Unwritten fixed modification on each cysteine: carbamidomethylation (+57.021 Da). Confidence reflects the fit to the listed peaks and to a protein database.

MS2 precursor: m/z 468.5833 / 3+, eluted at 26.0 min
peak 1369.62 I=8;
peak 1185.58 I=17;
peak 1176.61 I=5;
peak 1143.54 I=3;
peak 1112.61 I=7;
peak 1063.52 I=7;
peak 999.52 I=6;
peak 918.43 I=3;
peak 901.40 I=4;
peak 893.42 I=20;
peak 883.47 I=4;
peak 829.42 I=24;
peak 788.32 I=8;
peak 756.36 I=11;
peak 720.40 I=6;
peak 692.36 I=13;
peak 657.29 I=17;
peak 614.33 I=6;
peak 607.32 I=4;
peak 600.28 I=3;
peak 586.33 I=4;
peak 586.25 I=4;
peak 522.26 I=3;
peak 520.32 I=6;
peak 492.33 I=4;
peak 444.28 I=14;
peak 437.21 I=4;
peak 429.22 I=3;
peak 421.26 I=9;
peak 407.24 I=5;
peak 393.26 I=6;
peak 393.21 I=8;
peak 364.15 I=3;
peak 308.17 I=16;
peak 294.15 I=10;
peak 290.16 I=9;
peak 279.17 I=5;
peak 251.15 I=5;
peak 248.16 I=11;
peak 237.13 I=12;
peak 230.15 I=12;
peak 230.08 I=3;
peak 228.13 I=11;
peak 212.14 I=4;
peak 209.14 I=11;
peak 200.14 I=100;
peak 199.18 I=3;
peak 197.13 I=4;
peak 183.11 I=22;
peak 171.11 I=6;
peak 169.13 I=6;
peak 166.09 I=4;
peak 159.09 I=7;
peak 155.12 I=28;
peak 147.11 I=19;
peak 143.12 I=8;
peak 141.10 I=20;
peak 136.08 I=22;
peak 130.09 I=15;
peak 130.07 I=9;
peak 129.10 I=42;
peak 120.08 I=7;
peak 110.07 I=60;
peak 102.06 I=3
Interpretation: NILGIHVAEYM[+15.9949]K
ID confidence: 99%
Modified residues: oxidation on M11
Monoisotopic mass: 1402.7279 Da
Mass error: +0.1 ppm
Explained intensity: 67%
Species: Plasmodium falciparum
Order not shown by the fragments: N1-I2, G4-I5, E9-Y10
Peak identities: 102.06 -> imm(E), 110.07 -> imm(H), 129.10 -> y1-18, 130.09 -> y1-17, 136.08 -> imm(Y), 143.12 -> LG-28 internal, 147.11 -> y1, 171.11 -> LG internal, 200.14 -> a2, 209.14 -> HV-28 internal, 228.13 -> b2, 230.15 -> y2-64, 237.13 -> HV internal, 251.15 -> IH internal, 294.15 -> y2, 308.17 -> GIH internal, 364.15 -> AEY internal, 393.21 -> y3-64, 407.24 -> GIHV internal, 421.26 -> LGIH internal, 437.21 -> HVAE internal, 522.26 -> y4-64, 586.25 -> y4, 657.29 -> y5, 692.36 -> y6-64, 756.36 -> y6, 829.42 -> y7-64, 893.42 -> y7, 999.52 -> y9-64, 1063.52 -> y9, 1112.61 -> y10-64, 1176.61 -> y10
Probably mixed in: GRGSAEDDLKNWVPVTK, charge 4, m/z 468.75; its peaks: 248.16 -> y2, 429.22 -> b5, 444.28 -> y4, 788.32 -> b8, 901.40 -> b9, 1143.54 -> b11

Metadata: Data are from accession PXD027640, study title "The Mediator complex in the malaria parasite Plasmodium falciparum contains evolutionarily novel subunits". Sample source (organism): Plasmodium falciparum 3D7. Sample conditions: strain: 3D7; genotype: PfMed31 HA-tagged; treatment: bait: PfMed31-HA. The protein sample was treated with trypsin for digestion. For these measurements the instrument was Q Exactive.